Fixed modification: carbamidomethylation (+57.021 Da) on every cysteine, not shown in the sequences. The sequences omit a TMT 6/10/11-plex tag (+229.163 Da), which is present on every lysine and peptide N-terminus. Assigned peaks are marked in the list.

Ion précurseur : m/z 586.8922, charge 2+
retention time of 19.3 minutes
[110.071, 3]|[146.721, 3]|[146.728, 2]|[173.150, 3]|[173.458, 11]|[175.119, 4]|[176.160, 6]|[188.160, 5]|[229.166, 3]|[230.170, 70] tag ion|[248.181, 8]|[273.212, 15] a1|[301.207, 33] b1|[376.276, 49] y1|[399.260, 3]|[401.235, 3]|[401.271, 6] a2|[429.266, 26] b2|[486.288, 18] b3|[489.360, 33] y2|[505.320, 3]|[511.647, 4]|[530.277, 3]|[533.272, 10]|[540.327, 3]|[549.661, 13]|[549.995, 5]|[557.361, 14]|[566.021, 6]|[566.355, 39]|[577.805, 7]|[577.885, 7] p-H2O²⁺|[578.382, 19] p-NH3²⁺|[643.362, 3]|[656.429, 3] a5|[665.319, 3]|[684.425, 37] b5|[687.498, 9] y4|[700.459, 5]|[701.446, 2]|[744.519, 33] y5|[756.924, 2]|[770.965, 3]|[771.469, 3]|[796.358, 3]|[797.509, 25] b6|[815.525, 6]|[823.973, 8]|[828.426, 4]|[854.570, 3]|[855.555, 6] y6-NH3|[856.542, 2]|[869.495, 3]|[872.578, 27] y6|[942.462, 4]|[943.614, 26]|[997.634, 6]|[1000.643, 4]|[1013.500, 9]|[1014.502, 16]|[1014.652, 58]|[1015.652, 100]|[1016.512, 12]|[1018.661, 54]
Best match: AQGVVLK (95%)
Modifications: only the fixed ones
Molecular formula: C48[13C]8H99N11[15N]2O13
Mass error: +0.3 ppm
Explained intensity: 46%
Bond coverage: 5 of 6
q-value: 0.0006
From protein: Actin-related protein 2/3 complex subunit 5-like protein (ARPC5L, Q9BPX5)
Precursor neutral mass: 1171.770 Da
Residues whose order the peaks leave open: none

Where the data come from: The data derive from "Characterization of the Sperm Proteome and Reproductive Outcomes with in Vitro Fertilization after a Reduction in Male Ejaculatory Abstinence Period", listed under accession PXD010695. The sample was sourced from Homo sapiens. The study asks why semen from a short ejaculatory abstinence gives better sperm quality and IVF outcomes. Normal men gave a semen sample after 3–7 days of abstinence and a second one after 1–3 hours, and sperm proteomes and protein lysine modifications were compared between the two abstinence periods. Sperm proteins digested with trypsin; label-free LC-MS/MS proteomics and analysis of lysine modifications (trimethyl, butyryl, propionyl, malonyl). Experimental condition: material: sperm from semen; clinical group: normal. The protease used was trypsin. These are HCD spectra acquired on Orbitrap Fusion.